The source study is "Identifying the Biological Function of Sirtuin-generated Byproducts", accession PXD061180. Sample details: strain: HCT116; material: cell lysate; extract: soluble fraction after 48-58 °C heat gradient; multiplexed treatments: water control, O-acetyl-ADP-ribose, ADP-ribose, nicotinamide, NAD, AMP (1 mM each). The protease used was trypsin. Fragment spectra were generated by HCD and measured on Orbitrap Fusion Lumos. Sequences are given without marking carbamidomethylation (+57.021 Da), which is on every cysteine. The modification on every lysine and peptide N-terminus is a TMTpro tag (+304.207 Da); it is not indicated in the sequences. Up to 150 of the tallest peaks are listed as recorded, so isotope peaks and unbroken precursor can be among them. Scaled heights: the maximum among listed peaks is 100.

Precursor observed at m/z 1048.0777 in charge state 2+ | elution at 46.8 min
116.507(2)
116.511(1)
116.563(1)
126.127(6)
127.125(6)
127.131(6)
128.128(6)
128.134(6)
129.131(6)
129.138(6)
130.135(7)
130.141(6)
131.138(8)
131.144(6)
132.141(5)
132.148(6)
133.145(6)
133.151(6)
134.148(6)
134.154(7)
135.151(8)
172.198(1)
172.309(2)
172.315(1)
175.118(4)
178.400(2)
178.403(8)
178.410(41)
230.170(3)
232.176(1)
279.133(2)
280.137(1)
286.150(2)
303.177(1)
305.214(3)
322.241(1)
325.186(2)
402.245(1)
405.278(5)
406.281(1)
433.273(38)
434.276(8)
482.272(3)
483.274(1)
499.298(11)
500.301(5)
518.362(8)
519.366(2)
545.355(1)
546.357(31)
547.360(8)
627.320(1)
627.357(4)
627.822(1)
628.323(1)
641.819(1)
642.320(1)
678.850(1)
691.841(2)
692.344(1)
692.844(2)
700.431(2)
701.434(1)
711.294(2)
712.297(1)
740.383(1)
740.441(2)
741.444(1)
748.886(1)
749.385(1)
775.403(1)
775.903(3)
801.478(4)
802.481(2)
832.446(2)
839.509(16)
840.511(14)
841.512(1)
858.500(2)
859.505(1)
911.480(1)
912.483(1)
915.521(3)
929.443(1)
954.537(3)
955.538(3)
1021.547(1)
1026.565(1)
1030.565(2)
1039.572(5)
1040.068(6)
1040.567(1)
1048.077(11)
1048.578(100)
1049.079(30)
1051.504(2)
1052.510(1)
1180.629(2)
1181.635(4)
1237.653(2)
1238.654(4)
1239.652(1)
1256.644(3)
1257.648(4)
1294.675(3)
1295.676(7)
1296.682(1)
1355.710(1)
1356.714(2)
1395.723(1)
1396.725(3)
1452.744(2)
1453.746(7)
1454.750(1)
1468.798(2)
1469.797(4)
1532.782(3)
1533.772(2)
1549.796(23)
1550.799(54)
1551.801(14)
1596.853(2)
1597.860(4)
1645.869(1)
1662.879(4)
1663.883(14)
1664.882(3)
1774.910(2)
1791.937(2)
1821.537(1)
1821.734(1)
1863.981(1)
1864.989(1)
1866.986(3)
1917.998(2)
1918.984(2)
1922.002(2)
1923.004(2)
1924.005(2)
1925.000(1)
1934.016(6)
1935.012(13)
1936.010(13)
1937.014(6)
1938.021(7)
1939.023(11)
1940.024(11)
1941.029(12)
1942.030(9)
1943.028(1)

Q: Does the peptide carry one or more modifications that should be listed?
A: None to report.

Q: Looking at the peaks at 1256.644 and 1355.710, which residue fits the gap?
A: For a gap of 99.066, the match is valine (V), with residue mass 99.068.

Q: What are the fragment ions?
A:
| m/z | ion |
|---|---|
| 126.127 | reporter ion |
| 127.125 | reporter ion |
| 127.131 | reporter ion |
| 128.128 | reporter ion |
| 128.134 | reporter ion |
| 129.131 | reporter ion |
| 129.138 | reporter ion |
| 130.135 | reporter ion |
| 130.141 | reporter ion |
| 131.138 | reporter ion |
| 131.144 | reporter ion |
| 132.141 | reporter ion |
| 132.148 | reporter ion |
| 133.145 | reporter ion |
| 133.151 | reporter ion |
| 134.148 | reporter ion |
| 134.154 | reporter ion |
| 135.151 | reporter ion |
| 175.118 | y1 |
| 286.150 | y2-NH3 |
| 303.177 | y2 |
| 305.214 | intact tag |
| 325.186 | int. QPV |
| 402.245 | y3 |
| 405.278 | a1 |
| 406.281 | a1+i |
| 433.273 | b1 |
| 434.276 | b1+i |
| 482.272 | y4-NH3 |
| 483.274 | y4-NH3+i |
| 499.298 | y4 |
| 500.301 | y4+i |
| 518.362 | a2 |
| 519.366 | a2+i |
| 546.357 | b2 |
| 547.360 | b2+i |
| 627.357 | y5 |
| 700.431 | b4 |
| 701.434 | b4+i |
| 740.441 | y6 |
| 741.444 | y6+i |
| 775.403 | y15^2 |
| 801.478 | b5 |
| 802.481 | b5+i |
| 839.509 | y7 |
| 840.511 | y7+i |
| 841.512 | y7+2i |
| 858.500 | b6 |
| 859.505 | b6+i |
| 915.521 | b7 |
| 954.537 | y8 |
| 955.538 | y8+i |
| 1039.572 | precursor-NH3^2 |
| 1040.068 | precursor-NH3^2+i |
| 1040.567 | precursor-NH3^2+2i |
| 1048.077 | precursor^2 |
| 1180.629 | y10 |
| 1237.653 | y11 |
| 1238.654 | y11+i |
| 1239.652 | y11+2i |
| 1256.644 | b10 |
| 1257.648 | b10+i |
| 1294.675 | y12 |
| 1355.710 | b11 |
| 1356.714 | b11+i |
| 1395.723 | y13 |
| 1452.744 | y14 |
| 1468.798 | b12 |
| 1532.782 | y15-NH3 |
| 1533.772 | y15-NH3+i |
| 1549.796 | y15 |
| 1596.853 | b13 |
| 1662.879 | y16 |

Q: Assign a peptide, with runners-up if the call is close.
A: QLPGTGGPEDVLQPVQR [very high]

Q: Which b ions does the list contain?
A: b1, b2, b4, b5, b6, b7, b10, b11, b12 and b13.

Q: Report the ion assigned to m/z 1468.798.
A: You are looking at b12 at m/z 1468.798, which corresponds to the first 12 residues (QLPGTGGPEDVL), charge 1+.

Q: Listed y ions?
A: y1, y2, y3, y4, y5, y6, y7, y8, y10, y11, y12, y13, y14, y15 and y16.